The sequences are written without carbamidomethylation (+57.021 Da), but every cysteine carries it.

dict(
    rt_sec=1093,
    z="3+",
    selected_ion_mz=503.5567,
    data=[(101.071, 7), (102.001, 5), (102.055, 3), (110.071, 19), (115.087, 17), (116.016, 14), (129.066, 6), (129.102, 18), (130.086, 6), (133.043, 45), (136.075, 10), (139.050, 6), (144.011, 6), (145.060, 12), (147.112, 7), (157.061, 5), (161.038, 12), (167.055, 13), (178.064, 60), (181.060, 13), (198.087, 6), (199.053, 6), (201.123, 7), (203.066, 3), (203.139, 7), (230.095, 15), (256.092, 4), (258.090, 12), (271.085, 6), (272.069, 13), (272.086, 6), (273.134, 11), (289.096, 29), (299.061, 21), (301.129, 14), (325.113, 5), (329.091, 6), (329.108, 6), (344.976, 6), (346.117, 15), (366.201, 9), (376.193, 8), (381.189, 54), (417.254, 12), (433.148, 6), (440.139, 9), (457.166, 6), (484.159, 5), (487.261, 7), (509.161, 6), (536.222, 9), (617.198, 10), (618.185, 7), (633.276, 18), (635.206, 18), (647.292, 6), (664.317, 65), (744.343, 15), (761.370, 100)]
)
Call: CQGSSDLPCSGRGK
Posterior probability: 99%
Modified residues: only the fixed ones; Chemical formula: C57H97N21O23S2; Calculated mass: 1507.6508 Da; Precursor mass error: -1.6 ppm; Share of listed intensity explained: 58%; Bonds covered: 8 of 13; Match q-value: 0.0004; Observed mass: 1507.648 Da
Fragment ions: y1 +K at 147.11, y4 +GRG at 417.25, y6 +CS at 664.32, y7 +P at 761.37, y7^2 at 381.19, b2 +CQ at 289.10, b3 +G at 346.12, b4 +S at 433.15, b6 +SD at 635.21, y1-18 at 129.10, y1-17 at 130.09, y5-17 at 487.26, y6-17 at 647.29, y7-17 at 744.34, b2-18 at 271.09, b2-17 at 272.07, b3-17 at 329.09, b6-18 at 617.20, b6-17 at 618.19, a1 at 133.04, int. GS at 145.06, int. SD at 203.07, int. PC-28 at 230.10, int. PC at 258.09, Q immonium at 101.07

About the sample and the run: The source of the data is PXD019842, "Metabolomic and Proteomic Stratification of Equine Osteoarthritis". The sample derives from Equus caballus. Recorded for this sample: material: synovial fluid; extract: ProteoMiner depleted. Cleaved with trypsin. Acquisition instrument: Q Exactive.